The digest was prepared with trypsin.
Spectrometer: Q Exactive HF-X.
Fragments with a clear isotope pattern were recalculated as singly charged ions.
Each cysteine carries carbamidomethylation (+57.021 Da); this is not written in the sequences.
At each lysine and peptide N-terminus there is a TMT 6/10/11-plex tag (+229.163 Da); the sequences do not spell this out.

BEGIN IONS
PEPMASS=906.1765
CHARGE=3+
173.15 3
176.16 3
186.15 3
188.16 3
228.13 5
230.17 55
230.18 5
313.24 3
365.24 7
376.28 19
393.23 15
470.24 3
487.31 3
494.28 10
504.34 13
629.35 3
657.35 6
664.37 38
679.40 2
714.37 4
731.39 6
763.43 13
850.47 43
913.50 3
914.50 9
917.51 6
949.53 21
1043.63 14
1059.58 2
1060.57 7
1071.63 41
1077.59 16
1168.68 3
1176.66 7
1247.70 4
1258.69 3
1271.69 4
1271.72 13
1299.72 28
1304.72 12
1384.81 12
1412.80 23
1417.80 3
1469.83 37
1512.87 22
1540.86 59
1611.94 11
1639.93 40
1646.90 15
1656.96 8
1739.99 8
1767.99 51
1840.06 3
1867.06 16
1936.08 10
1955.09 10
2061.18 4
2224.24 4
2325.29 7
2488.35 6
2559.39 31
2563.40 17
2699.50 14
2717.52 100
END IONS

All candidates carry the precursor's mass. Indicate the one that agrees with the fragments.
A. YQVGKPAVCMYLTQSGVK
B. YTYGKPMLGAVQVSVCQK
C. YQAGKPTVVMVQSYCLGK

B
Compare the matched b and y ions: 2 for A, 24 for B and 2 for C.

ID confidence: secure, 99%
Peaks accounted for: [(228.13, "internal VQ"), (230.17, "tag ion"), (365.24, "a1+"), (376.28, "y1+"), (393.23, "b1+"), (470.24, "internal PMLGA"), (487.31, "y2-NH3+"), (494.28, "b2+"), (504.34, "y2+"), (629.35, "a3+"), (657.35, "b3+"), (664.37, "y3+"), (679.40, "internal TYGK"), (714.37, "b4+"), (763.43, "y4+"), (850.47, "y5+"), (949.53, "y6+"), (1043.63, "a5+"), (1059.58, "y7-H2O+"), (1060.57, "y7-NH3+"), (1071.63, "b5+"), (1077.59, "y7+"), (1168.68, "b6+"), (1176.66, "y8+"), (1247.70, "y9+"), (1271.72, "a7+"), (1299.72, "b7+"), (1304.72, "y10+"), (1384.81, "a8+"), (1412.80, "b8+"), (1417.80, "y11+"), (1469.83, "b9+"), (1512.87, "a10+"), (1540.86, "b10+"), (1611.94, "a11+"), (1639.93, "b11+"), (1739.99, "a12+"), (1767.99, "b12+"), (1867.06, "b13+"), (1936.08, "b14-H2O+")]